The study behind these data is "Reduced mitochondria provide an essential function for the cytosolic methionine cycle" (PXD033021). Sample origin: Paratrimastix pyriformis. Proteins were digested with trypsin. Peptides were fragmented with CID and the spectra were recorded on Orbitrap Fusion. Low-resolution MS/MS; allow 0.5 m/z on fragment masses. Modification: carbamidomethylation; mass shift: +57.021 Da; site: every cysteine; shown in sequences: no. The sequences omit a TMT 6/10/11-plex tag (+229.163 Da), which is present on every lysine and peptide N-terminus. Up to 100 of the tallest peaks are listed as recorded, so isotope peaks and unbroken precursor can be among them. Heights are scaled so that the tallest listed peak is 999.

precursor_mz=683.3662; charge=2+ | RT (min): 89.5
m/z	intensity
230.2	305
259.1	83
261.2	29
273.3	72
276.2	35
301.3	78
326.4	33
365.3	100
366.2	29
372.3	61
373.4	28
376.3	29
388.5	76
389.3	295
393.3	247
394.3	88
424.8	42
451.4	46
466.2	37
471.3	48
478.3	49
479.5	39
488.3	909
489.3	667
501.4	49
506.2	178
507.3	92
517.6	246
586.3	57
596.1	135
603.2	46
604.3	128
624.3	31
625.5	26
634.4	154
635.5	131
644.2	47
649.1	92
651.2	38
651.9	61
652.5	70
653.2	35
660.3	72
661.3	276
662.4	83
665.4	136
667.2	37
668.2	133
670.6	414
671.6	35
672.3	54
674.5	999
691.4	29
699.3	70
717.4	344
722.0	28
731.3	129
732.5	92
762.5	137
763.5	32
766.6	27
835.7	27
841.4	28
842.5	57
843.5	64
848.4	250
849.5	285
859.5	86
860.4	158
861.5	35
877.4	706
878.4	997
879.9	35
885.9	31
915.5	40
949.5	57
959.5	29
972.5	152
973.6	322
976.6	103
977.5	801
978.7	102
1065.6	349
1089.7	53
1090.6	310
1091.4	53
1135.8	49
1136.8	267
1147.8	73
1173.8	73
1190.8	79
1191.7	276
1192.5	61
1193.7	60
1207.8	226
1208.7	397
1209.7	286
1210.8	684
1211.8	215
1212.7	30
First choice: ASESIMELTR
Certainty: 99%
Mass error: +0.4 ppm
Explained intensity: 30%
Bonds covered: 8 of 9
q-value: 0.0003
Peak labels:
mz,ion
276.2,y(2) +TR
389.3,y(3) +L
762.5,y(6) +IME
849.5,y(7) +S
1065.6,y(9) +SE
301.3,b(1) +A
604.3,b(4) +SES
717.4,b(5) +I
848.4,b(6) +M
977.5,b(7) +E
1090.6,b(8) +L
1191.7,b(9) +T
259.1,y(2)-NH3
372.3,y(3)-NH3
501.4,y(4)-NH3
586.3,b(4)-H2O
959.5,b(7)-H2O
273.3,a(1)
949.5,a(7)
674.5,precursor-H2O²⁺
763.5,y(6)+i
978.7,b(7)+i
1192.5,b(9)+i